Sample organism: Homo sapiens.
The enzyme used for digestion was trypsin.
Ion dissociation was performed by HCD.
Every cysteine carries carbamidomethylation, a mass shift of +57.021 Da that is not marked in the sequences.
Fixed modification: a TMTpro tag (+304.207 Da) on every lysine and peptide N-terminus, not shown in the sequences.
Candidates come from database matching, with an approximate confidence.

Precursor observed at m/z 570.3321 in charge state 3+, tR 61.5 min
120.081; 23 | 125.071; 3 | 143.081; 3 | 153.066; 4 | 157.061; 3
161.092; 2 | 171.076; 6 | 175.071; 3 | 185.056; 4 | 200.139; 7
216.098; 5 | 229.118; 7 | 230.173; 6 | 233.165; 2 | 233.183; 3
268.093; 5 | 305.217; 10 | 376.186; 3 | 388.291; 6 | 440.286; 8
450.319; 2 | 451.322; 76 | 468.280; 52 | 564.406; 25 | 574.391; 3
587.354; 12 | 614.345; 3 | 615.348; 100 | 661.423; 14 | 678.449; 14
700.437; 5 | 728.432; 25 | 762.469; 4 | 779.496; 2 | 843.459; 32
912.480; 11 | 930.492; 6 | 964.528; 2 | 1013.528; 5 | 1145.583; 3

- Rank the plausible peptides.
  YFIDSTNLK (prob. 99%)

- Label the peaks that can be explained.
  615.348: b2, 451.322: y1, 468.280: b1, 843.459: b4, 564.406: y2, 728.432: b3, 120.081: F immonium, 661.423: y3-NH3, 678.449: y3, 587.354: a2, 912.480: b5-H2O, 305.217: cleaved tag, 440.286: a1, 229.118: int. ID, 930.492: b5, 1013.528: b6-H2O, 700.437: a3, 216.098: int. TN, 762.469: y4-NH3, 376.186: int. FID, 1145.583: b7, 964.528: y6-NH3, 779.496: y4

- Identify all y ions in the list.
  y1, y2, y3 and y4.

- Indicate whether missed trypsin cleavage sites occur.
  Count: 0.

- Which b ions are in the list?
  b1, b2, b3, b4, b5 and b7.

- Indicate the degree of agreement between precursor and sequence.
  Theoretical m/z = 570.3304, thus error = +3.0 ppm.